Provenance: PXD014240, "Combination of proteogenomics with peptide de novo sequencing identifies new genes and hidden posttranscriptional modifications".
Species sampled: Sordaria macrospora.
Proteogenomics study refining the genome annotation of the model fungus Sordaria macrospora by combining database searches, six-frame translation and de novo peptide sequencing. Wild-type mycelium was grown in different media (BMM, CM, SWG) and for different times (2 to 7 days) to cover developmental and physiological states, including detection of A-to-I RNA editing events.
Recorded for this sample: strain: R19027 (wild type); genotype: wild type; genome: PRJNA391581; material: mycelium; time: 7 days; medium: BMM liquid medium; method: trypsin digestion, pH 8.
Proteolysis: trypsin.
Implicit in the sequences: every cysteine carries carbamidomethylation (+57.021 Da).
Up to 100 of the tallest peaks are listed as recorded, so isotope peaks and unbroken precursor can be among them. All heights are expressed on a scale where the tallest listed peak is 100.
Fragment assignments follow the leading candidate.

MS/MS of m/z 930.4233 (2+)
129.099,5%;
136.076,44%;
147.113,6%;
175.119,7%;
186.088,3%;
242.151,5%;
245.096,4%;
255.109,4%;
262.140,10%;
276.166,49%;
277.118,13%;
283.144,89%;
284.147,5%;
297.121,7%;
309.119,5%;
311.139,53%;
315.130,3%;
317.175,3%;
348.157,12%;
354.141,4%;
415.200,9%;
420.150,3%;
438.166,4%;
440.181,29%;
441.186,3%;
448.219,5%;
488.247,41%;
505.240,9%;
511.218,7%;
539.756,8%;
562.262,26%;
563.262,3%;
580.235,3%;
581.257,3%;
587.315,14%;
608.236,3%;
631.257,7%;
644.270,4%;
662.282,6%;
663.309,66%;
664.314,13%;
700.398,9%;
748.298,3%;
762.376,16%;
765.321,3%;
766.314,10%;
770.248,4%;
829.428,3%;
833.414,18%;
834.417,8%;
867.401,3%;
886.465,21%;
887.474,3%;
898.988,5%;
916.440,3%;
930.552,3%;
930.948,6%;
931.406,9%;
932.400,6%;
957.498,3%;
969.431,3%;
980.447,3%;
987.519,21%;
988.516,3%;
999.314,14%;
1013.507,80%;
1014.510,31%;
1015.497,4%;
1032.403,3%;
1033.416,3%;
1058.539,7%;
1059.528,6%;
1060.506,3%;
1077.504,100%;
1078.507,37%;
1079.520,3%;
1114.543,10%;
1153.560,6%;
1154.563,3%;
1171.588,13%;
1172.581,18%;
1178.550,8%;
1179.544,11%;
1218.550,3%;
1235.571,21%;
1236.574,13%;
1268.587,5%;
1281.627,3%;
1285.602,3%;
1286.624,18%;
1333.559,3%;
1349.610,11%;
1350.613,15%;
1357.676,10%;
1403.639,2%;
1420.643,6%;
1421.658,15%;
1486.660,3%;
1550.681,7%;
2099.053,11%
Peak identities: 136.076 -> imm(Y) | 147.113 -> y1 | 186.088 -> int. AN | 245.096 -> int. PM[+15.9949] | 262.140 -> y2 | 277.118 -> int. FE | 283.144 -> a2 | 284.147 -> a2 isotope | 297.121 -> int. EAN-18 | 311.139 -> b2 | 315.130 -> int. EAN | 348.157 -> int. FEA | 415.200 -> int. PM[+15.9949]AV | 440.181 -> b3 | 441.186 -> b3 isotope | 448.219 -> y3 | 505.240 -> y4 | 511.218 -> b4 | 562.262 -> y5 | 563.262 -> y5 isotope | 608.236 -> b5-17 | 663.309 -> y6 | 664.314 -> y6 isotope | 762.376 -> y7 | 765.321 -> b7-18 | 833.414 -> y8 | 834.417 -> y8 isotope | 980.447 -> y9 | 1013.507 -> y10-64 | 1014.510 -> y10-64 isotope | 1077.504 -> y10 | 1078.507 -> y10 isotope | 1178.550 -> y11 | 1218.550 -> y12-17 | 1235.571 -> y12 | 1236.574 -> y12 isotope | 1349.610 -> y13 | 1350.613 -> y13 isotope | 1420.643 -> y14
Best candidate: YFEANGTPM[+15.9949]AVTGGWDK
Posterior probability: 90%
Next best: none
Modifications: oxidation on M9
Chemical formula: C83H118N20O27S
Theoretical neutral mass: 1858.8196 Da
Intensity explained: 62%
Bonds covered: 15 of 16
Protein: Poly(A)+ RNA export protein (SMACR_05598, A0A8S8ZHL0)
Observed mass: 1858.832 Da